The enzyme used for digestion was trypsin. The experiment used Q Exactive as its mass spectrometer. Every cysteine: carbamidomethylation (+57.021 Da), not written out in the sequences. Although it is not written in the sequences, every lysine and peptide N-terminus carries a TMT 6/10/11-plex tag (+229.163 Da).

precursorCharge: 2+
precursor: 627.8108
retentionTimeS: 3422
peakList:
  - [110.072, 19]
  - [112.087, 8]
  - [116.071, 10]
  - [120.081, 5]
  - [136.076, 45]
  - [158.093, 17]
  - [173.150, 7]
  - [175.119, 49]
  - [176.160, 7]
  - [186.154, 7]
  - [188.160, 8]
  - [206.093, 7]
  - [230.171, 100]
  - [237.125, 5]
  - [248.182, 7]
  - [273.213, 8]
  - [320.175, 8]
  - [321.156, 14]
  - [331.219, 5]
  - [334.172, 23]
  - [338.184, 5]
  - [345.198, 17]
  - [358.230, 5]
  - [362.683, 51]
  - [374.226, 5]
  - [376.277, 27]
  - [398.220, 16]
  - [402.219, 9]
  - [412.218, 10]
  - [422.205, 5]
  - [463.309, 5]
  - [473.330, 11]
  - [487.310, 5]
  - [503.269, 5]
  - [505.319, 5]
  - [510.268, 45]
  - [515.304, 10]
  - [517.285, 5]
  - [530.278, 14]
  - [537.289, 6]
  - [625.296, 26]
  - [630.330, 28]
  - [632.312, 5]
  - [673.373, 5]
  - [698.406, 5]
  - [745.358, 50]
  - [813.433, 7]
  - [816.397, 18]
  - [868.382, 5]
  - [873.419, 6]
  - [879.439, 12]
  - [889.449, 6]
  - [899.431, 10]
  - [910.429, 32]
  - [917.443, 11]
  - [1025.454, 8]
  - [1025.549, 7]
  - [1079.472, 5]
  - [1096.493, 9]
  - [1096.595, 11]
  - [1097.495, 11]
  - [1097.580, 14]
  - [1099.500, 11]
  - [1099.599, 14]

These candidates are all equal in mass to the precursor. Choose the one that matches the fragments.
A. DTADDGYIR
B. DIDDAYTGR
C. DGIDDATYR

DGIDDATYR, choice C. The b and y ions that match come to 5 for A, 3 for B and 12 for C.

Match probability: 99%
Assignments:
112.087  imm. R-17
136.076  imm. Y
158.093  y1-17
175.119  y1
230.171  tag ion
320.175  y2-18
321.156  y2-17
338.184  y2
345.198  b1
374.226  a2
402.219  b2
422.205  y3-17
487.310  a3
510.268  y4
515.304  b3
625.296  y5
630.330  b4
745.358  b5
816.397  b6
889.449  a7
899.431  b7-18
910.429  y8
917.443  b7